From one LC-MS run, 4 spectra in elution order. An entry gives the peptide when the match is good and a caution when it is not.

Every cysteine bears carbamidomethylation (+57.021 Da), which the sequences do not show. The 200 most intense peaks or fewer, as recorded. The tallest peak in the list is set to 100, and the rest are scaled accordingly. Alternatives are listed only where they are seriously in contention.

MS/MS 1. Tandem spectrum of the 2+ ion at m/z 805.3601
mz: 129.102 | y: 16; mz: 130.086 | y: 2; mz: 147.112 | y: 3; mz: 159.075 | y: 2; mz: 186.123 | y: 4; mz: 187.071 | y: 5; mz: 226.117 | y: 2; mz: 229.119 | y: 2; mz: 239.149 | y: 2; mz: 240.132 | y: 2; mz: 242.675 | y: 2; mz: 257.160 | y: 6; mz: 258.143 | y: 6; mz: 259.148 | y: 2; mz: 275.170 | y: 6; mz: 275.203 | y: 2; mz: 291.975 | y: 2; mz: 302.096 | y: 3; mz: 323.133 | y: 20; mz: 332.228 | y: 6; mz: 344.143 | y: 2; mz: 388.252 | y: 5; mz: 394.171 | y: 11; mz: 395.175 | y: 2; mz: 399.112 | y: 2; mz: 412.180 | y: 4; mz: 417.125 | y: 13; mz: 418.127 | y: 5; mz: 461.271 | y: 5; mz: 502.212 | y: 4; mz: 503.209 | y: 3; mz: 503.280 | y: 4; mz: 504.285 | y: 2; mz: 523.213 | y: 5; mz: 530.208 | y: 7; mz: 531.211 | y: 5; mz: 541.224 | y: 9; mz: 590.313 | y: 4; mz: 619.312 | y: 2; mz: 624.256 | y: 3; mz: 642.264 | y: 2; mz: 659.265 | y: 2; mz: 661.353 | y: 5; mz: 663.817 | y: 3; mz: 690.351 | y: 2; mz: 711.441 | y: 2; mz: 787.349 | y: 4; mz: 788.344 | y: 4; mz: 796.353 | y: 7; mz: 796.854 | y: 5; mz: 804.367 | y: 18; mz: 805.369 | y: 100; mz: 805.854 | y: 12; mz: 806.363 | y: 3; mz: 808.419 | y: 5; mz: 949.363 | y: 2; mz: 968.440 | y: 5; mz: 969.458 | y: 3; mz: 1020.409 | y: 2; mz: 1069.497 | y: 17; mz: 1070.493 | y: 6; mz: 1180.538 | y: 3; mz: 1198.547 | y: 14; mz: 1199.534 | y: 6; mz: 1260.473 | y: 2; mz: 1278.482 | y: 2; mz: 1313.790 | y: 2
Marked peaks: 147.11 is y1 +K, 275.20 is y2 +K, 332.23 is y3 +G, 461.27 is y4 +E, 590.31 is y5 +E, 661.35 is y6 +A, 808.42 is y7 +F, 968.44 is y8 +C, 1069.50 is y9 +T, 1198.55 is y10 +E, 663.82 is y11++ +K, 187.07 is b2 +AD, 412.18 is b4 +D(-18.01)K, 541.22 is b5 +E, 642.26 is b6 +T, 949.36 is b8 +CF, 1020.41 is b9 +A, 1278.48 is b11 +EE, 129.10 is y1-H2O, 130.09 is y1-NH3, 1180.54 is y10-H2O, 394.17 is b4-H2O, 523.21 is b5-H2O, 624.26 is b6-H2O, 1260.47 is b11-H2O, 659.27 is b12-H2O++, 159.08 is a2, 796.35 is precursor-H2O++, 186.12 is GK internal, 226.12 is D(-18.01)K internal, 240.13 is KE-H2O internal, 258.14 is KE internal, 259.15 is KE internal isotope, 395.18 is b4-H2O isotope, 796.85 is precursor-H2O++ isotope, 1070.49 is y9 isotope
Top candidate: ADD(-18.01)KETCFAEEGKK (confidence 85%)
Modifications: dehydration on D3
Precursor mass error: -2.1 ppm

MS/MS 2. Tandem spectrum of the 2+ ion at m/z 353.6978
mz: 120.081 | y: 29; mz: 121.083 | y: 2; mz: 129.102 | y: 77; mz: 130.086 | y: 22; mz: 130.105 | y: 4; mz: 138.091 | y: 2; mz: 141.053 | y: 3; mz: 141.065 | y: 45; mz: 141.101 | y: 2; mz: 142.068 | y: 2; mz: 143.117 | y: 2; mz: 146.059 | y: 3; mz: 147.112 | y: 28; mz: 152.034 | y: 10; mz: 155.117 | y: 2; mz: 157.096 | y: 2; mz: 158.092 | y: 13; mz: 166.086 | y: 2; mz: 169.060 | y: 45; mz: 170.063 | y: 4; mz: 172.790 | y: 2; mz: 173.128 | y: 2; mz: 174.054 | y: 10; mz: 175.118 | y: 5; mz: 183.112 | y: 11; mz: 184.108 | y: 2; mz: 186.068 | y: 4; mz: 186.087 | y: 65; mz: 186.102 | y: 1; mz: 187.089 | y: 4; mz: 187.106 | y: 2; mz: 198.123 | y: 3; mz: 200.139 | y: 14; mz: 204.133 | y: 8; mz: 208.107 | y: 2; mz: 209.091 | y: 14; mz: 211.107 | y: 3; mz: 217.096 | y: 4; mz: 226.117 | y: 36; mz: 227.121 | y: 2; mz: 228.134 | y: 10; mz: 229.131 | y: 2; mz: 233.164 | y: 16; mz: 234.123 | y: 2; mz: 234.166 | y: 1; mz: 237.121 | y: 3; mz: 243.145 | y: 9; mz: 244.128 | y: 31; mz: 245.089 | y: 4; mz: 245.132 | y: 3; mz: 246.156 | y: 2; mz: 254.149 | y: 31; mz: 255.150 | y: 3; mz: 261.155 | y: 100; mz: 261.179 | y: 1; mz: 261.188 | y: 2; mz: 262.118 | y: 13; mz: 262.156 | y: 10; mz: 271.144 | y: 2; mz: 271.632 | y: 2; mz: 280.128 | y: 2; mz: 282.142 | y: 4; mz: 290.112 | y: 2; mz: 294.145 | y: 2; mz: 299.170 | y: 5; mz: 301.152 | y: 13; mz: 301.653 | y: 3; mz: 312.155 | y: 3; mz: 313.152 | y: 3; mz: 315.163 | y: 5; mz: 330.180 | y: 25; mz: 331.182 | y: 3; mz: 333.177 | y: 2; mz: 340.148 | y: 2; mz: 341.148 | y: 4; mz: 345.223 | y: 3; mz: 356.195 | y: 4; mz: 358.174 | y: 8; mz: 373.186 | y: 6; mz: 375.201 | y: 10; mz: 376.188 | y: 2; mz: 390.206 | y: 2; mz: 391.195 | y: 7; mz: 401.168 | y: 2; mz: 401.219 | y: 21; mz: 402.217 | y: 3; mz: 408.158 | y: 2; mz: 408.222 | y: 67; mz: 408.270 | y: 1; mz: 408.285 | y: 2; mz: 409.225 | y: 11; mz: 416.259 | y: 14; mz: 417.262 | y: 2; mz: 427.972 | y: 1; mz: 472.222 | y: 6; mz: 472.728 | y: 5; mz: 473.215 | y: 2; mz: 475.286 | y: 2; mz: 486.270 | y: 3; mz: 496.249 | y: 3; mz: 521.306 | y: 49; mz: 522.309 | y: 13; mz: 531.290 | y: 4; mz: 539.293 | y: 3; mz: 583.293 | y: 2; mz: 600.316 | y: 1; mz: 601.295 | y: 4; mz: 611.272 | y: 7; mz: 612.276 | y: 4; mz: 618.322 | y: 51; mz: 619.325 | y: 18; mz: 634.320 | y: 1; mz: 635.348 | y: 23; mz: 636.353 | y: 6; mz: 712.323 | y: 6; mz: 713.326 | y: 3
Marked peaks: 166.09 is y1 +F, 408.22 is y4 +GGK, 521.31 is y5 +I, 261.16 is y5++, 186.09 is b2 +NA, 299.17 is b3 +I, 356.20 is b4 +G, 391.20 is y4-NH3, 169.06 is b2-NH3, 282.14 is b3-NH3, 158.09 is a2, 228.13 is IGG internal, 243.15 is GGK internal, 120.08 is immonium F, 121.08 is immonium F isotope, 170.06 is b2-NH3 isotope, 187.09 is b2 isotope, 409.23 is y4 isotope, 522.31 is y5 isotope
Top candidate: NAIGGKF (confidence 60%)

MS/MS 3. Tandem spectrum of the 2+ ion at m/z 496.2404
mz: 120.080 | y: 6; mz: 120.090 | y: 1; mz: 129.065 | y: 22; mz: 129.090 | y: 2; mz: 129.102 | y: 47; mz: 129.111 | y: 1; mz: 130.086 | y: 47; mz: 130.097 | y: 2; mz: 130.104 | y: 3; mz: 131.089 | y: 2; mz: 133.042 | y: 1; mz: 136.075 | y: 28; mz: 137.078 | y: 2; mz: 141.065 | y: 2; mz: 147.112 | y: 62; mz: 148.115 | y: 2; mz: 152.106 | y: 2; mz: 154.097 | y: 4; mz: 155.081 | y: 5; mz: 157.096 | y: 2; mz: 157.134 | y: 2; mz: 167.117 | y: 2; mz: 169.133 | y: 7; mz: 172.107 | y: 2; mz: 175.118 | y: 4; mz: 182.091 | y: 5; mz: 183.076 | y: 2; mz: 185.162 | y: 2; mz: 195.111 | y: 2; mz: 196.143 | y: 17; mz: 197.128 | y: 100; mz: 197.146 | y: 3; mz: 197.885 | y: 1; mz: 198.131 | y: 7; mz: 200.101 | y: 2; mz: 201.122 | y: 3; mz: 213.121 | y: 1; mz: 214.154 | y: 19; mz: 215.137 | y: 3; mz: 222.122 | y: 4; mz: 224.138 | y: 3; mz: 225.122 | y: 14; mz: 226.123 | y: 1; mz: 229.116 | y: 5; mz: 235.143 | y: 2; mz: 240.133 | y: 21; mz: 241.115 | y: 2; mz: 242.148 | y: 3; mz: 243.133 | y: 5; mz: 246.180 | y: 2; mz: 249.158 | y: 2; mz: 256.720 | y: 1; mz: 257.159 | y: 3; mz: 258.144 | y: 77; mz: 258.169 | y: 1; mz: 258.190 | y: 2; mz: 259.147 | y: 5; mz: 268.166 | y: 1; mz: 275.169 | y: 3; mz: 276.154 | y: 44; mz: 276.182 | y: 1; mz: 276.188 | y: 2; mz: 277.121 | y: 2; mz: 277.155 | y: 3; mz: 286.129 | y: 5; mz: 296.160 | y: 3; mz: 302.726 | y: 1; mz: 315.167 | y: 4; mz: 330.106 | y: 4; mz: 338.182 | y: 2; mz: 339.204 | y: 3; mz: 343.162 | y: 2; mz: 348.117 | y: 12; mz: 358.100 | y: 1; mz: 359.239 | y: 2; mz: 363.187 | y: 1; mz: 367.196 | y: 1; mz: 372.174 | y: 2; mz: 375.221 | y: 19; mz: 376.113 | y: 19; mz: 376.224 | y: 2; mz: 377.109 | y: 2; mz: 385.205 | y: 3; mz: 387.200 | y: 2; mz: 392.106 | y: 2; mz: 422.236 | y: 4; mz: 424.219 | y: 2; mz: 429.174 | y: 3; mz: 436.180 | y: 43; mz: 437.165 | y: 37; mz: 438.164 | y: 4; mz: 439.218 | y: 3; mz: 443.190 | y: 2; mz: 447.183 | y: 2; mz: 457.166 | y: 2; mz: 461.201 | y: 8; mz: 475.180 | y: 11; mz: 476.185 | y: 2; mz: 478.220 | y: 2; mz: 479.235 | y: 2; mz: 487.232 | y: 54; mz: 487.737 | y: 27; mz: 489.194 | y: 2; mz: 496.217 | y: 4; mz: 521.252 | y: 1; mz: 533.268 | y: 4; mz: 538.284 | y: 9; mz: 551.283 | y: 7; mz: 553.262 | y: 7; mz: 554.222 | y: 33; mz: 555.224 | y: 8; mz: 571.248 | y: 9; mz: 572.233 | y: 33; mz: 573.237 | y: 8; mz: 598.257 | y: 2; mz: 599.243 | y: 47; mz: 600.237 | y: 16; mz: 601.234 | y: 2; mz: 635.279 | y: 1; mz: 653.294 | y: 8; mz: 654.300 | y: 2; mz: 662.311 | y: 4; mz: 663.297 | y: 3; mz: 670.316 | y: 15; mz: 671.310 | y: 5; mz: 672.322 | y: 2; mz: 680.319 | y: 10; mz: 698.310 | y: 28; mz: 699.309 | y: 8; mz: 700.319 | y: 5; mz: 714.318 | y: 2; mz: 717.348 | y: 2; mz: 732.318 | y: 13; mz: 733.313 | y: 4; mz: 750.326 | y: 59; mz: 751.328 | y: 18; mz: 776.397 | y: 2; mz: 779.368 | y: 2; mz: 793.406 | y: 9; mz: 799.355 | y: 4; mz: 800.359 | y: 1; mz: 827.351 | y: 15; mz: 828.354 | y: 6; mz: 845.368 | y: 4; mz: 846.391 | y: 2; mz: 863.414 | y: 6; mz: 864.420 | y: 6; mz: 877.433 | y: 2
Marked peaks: 147.11 is y1 +K, 276.15 is y2 +E, 375.22 is y3 +V, 538.28 is y4 +Y, 750.33 is y6 +N(-17.03)D, 863.41 is y7 +I, 242.15 is b2 +QI, 845.37 is b7, 129.10 is y1-H2O, 130.09 is y1-NH3, 258.14 is y2-H2O, 521.25 is y4-NH3, 732.32 is y6-H2O, 846.39 is y7-NH3, 224.14 is b2-H2O, 225.12 is b2-NH3, 436.18 is b4-H2O, 437.17 is b4-NH3, 599.24 is b5-H2O, 698.31 is b6-H2O, 827.35 is b7-H2O, 214.15 is a2, 487.23 is precursor-H2O++, 201.12 is VE-CO internal, 229.12 is VE internal, 376.11 is N(-17.03)DY internal, 475.18 is N(-17.03)DYV internal, 489.19 is IN(-17.03)DY internal, 136.08 is immonium Y, 131.09 is y1-NH3 isotope, 137.08 is immonium Y isotope, 148.12 is y1 isotope, 226.12 is b2-NH3 isotope, 259.15 is y2-H2O isotope, 376.22 is y3 isotope, 438.16 is b4-NH3 isotope, 476.19 is N(-17.03)DYV internal isotope, 487.74 is precursor-H2O++ isotope, 699.31 is b6-H2O isotope, 700.32 is b6-H2O 2nd isotope, 751.33 is y6 isotope, 828.35 is b7-H2O isotope, 864.42 is y7 isotope
Top candidate: QIN(-17.03)DYVEK (confidence 65%)

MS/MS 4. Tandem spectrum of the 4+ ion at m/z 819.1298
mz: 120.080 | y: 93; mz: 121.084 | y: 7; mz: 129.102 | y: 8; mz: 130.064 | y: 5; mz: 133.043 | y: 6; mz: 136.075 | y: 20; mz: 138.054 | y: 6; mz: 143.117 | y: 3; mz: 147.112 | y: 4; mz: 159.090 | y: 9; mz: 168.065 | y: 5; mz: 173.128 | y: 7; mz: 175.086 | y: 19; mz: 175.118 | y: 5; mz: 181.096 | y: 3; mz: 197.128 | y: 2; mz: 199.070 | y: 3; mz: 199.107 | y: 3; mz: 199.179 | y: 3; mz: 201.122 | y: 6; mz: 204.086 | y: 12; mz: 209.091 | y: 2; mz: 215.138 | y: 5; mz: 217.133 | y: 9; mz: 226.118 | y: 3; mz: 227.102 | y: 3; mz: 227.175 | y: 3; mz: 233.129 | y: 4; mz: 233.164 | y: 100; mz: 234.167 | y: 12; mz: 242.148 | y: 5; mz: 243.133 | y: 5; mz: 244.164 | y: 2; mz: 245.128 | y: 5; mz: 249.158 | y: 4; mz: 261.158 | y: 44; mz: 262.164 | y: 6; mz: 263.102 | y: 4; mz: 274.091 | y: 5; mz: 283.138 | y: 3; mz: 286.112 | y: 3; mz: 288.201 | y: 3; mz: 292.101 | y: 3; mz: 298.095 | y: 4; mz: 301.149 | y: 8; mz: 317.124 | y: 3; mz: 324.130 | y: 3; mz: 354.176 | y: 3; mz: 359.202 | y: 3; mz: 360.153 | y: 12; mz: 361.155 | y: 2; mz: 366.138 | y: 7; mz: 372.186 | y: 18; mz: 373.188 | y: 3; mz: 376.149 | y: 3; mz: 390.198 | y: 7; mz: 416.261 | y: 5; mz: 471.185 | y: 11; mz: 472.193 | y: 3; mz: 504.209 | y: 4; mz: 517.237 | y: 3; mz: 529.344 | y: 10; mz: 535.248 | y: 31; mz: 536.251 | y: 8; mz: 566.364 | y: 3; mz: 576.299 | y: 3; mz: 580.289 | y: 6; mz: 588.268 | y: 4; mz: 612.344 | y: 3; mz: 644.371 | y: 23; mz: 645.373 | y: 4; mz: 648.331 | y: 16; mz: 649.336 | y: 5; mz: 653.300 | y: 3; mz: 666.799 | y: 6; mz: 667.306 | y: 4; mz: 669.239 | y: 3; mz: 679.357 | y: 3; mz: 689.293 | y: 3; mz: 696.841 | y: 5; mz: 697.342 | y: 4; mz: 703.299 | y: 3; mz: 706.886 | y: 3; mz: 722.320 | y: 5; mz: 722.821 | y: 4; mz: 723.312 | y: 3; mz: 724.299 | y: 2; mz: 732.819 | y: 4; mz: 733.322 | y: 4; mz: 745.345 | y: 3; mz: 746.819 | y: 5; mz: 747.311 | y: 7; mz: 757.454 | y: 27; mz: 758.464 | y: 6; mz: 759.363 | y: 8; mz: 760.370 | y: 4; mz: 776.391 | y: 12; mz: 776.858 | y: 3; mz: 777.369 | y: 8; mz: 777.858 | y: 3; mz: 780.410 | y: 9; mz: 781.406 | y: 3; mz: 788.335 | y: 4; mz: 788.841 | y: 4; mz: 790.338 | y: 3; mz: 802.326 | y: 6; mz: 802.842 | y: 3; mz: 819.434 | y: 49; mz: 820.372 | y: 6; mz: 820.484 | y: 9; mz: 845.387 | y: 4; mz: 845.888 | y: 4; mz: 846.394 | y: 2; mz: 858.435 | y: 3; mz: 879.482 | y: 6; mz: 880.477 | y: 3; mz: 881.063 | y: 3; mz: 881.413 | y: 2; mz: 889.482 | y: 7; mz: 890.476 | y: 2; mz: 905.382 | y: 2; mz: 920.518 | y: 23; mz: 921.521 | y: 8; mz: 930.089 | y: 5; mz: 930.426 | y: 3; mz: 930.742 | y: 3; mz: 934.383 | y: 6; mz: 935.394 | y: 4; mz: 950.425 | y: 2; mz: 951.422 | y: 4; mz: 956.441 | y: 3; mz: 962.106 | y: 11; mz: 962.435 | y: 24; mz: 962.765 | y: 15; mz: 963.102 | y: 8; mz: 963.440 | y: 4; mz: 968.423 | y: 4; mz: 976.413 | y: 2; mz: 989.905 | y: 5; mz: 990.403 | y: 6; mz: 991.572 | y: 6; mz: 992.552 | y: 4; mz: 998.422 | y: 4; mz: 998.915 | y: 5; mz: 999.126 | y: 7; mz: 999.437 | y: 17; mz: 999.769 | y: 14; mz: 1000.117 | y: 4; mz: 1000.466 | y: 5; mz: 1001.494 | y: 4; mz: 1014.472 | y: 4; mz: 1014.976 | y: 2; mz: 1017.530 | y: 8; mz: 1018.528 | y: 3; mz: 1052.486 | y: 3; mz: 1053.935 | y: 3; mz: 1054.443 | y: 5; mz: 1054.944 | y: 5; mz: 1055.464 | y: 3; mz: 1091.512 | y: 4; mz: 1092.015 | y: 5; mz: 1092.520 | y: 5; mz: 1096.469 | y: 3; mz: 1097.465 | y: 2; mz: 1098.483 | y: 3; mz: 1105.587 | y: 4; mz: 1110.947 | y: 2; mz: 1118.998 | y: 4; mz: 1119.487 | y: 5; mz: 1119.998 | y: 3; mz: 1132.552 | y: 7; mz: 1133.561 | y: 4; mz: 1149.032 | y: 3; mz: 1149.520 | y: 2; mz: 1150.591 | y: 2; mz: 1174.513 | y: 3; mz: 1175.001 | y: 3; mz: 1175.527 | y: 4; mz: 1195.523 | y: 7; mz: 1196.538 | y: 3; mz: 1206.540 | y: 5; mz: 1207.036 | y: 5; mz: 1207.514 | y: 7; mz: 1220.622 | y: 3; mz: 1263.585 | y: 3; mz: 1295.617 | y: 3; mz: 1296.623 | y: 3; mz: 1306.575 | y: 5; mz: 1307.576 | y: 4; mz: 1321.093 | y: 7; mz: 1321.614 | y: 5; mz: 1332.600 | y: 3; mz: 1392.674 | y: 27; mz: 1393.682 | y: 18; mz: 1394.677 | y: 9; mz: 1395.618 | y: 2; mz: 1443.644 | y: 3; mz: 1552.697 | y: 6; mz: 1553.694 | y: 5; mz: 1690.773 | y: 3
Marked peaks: no assignments
Top candidate: none found

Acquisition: The sample comes from Homo sapiens. The sample: material: serum; clinical group: HLA-conferred type 1 diabetes risk; time: time of delivery. Digested with trypsin. Spectra were acquired by HCD fragmentation; the instrument was Q Exactive HF.